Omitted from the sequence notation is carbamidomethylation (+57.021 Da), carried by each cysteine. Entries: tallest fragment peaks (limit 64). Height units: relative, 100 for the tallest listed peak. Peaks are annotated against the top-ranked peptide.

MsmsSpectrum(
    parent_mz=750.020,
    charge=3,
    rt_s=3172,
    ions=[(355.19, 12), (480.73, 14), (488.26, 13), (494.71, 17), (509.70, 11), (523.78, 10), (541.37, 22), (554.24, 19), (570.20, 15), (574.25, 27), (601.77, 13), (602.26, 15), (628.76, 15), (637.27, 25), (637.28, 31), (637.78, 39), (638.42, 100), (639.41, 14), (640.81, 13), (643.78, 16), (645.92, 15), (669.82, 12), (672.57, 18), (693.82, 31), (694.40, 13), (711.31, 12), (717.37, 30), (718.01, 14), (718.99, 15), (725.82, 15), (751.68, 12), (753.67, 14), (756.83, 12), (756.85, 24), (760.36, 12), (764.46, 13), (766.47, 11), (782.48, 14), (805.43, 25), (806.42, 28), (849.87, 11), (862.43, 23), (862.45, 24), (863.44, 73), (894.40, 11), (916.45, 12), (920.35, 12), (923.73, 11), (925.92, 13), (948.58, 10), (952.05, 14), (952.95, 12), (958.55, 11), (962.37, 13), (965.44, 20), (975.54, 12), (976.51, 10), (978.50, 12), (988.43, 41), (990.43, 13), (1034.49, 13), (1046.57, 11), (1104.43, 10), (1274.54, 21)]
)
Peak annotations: 488.26: y9^2, 494.71: b8^2, 523.78: y10^2, 541.37: y5, 601.77: b10^2, 628.76: b11-NH3^2, 637.28: b11^2, 637.78: b11^2 M+1, 638.42: y6, 693.82: b12^2, 717.37: prec-H3PO4^3, 756.85: b14-H3PO4^2, 764.46: y8-H3PO4, 805.43: y7, 862.45: y8, 948.58: y10-H3PO4, 975.54: y9, 978.50: y18^2, 988.43: b8, 1034.49: y19-NH3^2, 1046.57: y10
Proposed peptides:
1. YEDKPEPEVDALGS[Phospho]PPALLK | 90%
Mods: phosphorylation on S14
Share of listed intensity explained: 42%
Backbone bonds with an ion: 8 of 19
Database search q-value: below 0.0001
From protein: Very large A-kinase anchor protein (CRYBG3, Q68DQ2)
Taxon: Homo sapiens
Observed mass: 2247.038 Da
Order taken from the database: Y1-E2, D3-E8, V9-D10, P16-K20

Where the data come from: Organism(s): Homo sapiens. Cleavage enzyme: trypsin. Tandem mass spectra were obtained on autoflex.